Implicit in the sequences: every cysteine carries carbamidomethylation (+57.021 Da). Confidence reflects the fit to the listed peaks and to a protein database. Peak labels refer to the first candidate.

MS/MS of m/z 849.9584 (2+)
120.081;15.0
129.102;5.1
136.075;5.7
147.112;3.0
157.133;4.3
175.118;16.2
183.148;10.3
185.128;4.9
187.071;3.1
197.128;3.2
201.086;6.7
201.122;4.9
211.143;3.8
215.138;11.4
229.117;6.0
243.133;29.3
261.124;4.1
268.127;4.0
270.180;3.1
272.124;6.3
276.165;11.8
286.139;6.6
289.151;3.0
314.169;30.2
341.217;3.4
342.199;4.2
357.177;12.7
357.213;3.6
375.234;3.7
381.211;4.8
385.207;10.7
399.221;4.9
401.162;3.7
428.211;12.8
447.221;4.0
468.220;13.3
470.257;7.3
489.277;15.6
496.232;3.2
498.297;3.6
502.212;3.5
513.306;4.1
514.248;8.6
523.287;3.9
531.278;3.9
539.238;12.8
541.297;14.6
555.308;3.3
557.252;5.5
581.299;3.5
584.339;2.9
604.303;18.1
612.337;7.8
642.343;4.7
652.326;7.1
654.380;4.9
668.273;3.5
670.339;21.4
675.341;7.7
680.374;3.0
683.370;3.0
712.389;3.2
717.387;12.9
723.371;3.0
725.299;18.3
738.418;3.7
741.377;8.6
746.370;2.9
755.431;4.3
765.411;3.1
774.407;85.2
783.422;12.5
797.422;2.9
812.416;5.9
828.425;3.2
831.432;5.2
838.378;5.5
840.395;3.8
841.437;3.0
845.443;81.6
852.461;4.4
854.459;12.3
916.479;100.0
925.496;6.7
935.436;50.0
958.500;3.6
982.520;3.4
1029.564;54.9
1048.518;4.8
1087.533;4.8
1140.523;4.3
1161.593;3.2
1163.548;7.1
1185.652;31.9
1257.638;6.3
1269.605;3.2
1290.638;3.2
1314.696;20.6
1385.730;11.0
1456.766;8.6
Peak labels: [(175.118, "y1 +R"), (276.165, "y2 +T"), (375.234, "y3 +V"), (489.277, "y4 +N"), (604.303, "y5 +D"), (717.387, "y6 +L"), (774.407, "y7 +G"), (845.443, "y8 +A"), (916.479, "y9 +A"), (1029.564, "y10 +L"), (1185.652, "y11 +K[Formyl]"), (1314.696, "y12 +E"), (1385.730, "y13 +A"), (1456.766, "y14 +A"), (243.133, "b2 +LE"), (314.169, "b3 +A"), (385.207, "b4 +A"), (514.248, "b5 +E"), (670.339, "b6 +K[Formyl]"), (783.422, "b7 +L"), (854.459, "b8 +A"), (925.496, "b9 +A"), (982.520, "b10 +G"), (828.425, "y8-17"), (652.326, "b6-18"), (765.411, "b7-18"), (215.138, "a2"), (357.213, "a4"), (642.343, "a6"), (755.431, "a7"), (841.437, "p-17^2"), (157.133, "internal-LA-28"), (185.128, "internal-LA"), (201.086, "internal-EA"), (201.122, "internal-VT"), (229.117, "internal-LD"), (268.127, "internal-EK[Formyl]-18"), (270.180, "internal-K[Formyl]L"), (272.124, "internal-EAA"), (286.139, "internal-EK[Formyl]"), (341.217, "internal-K[Formyl]LA"), (357.177, "internal-AEK[Formyl]"), (381.211, "internal-EK[Formyl]L-18"), (399.221, "internal-EK[Formyl]L"), (401.162, "internal-EAAE"), (428.211, "internal-AAEK[Formyl]"), (470.257, "internal-AEK[Formyl]L")]
What it could be:
1. LEAAEK[Formyl]LAAGLDNVTR (0.90)
Molecular formula: C72H123N21O26 | Monoisotopic mass: 1697.8948 Da | Cleavages seen: 14 of 15 | Neutral mass: 1697.902 Da | Stretches of unproven order: L1-E2

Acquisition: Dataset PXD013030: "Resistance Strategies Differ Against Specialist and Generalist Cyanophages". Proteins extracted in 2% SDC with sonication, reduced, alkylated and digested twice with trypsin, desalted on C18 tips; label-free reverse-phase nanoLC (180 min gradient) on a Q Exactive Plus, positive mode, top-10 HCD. Recorded for this sample: organism: Synechococcus; treatment: cyanophage infection. The enzyme used for digestion was trypsin. Frag. method: HCD.